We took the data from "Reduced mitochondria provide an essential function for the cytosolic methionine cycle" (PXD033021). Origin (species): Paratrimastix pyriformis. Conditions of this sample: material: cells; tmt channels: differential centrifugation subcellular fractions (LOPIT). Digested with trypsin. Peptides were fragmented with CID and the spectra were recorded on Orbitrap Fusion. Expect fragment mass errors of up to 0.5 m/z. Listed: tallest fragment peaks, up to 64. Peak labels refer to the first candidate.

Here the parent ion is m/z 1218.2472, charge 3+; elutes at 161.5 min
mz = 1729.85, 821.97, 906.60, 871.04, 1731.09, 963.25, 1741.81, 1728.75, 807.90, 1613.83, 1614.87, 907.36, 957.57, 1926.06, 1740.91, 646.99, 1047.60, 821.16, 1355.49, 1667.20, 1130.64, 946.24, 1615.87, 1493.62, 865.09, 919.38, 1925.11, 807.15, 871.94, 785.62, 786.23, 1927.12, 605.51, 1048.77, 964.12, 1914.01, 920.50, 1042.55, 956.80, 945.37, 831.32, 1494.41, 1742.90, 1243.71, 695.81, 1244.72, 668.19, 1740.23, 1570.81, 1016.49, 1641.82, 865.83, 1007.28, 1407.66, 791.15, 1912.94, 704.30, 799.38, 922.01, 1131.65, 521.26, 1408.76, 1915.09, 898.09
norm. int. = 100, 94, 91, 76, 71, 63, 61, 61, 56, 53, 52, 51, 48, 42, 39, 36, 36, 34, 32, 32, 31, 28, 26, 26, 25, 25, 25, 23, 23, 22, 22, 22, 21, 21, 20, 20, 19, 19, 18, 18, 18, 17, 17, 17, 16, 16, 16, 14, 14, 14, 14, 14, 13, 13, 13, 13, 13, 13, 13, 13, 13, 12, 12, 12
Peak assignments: 521.26 y4 | 945.37 y7 | 1016.49 y8 | 1130.64 y9 | 1243.71 y10 | 1613.83 y14 | 1728.75 y15 | 865.09 y15^2+ | 1912.94 y17 | 605.51 b3 | 919.38 b6 | 1047.60 b8 | 646.99 b10^2+ | 1407.66 b11 | 1570.81 b12 | 1641.82 b13 | 1740.91 b14 | 871.04 b14^2+ | 906.60 b15^2+ | 1925.11 b16 | 963.25 b16^2+ | 1493.62 b26^2+ | 1740.23 b30^2+ | 1048.77 b8 isotope | 1131.65 y9 isotope | 1244.72 y10 isotope | 1408.76 b11 isotope | 1614.87 y14 isotope
Best match: (tmt)-EFVDAQGANMDYAVAIDPSGELNANYFQAFR (confidence 0.99)
Elemental formula: C160[13C]4H239N40[15N]O52S | Calculated monoisotopic mass: 3651.7143 Da | Precursor mass error: +1.5 ppm | Share of listed intensity explained: 44% | Observed mass: 3651.720 Da | Residues whose order the peaks leave open: E1-V3, D4-Q6, G7-A8, N9-M10, P18-E21, N25-Y26, Q28-F30